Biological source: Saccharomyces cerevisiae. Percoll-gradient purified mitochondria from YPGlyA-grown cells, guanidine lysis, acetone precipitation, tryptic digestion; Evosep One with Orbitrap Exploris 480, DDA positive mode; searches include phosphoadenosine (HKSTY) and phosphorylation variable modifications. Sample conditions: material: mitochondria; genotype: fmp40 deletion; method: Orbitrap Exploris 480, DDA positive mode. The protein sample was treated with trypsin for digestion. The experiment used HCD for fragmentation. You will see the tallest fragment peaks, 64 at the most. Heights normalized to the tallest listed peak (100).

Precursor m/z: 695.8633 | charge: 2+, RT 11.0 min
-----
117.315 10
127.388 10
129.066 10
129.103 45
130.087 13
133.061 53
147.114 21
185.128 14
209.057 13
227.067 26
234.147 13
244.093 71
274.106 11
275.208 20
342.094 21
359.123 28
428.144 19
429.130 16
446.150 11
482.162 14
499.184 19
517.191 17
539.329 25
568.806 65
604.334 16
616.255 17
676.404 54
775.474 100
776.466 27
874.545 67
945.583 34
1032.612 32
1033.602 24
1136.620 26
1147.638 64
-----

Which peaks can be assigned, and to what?
147.114 [y1] | 275.208 [y2] | 676.404 [y6] | 775.474 [y7] | 874.545 [y8] | 945.583 [y9] | 1032.612 [y10] | 1147.638 [y11] | 244.093 [b2] | 359.123 [b3] | 446.150 [b4] | 517.191 [b5] | 616.255 [b6] | 129.103 [y1-H2O] | 130.087 [y1-NH3] | 227.067 [b2-NH3] | 342.094 [b3-NH3] | 428.144 [b4-H2O] | 429.130 [b4-NH3] | 499.184 [b5-H2O] | 274.106 [int DSA]

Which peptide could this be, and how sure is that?
#1 DQDSAVVSSNIKK, firm